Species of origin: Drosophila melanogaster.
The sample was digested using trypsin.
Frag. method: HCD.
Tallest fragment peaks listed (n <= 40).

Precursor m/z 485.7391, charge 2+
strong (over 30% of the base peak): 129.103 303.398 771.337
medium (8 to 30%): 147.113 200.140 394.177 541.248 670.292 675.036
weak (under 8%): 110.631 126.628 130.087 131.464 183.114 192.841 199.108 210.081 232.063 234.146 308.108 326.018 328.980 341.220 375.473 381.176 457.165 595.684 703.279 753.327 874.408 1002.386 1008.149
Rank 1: AKTEFC(cam)SK, confident
Calculated mass: 969.4590 Da | Bond coverage: 6 of 7 | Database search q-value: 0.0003 | Neutral mass: 969.464 Da | Order not shown by the fragments: A1-K2
Annotated peaks: 129.10 -> y1-H2O, 130.09 -> y1-NH3, 147.11 -> y1, 183.11 -> b2-NH3, 200.14 -> b2, 234.15 -> y2, 394.18 -> y3, 541.25 -> y4, 670.29 -> y5, 753.33 -> y6-H2O, 771.34 -> y6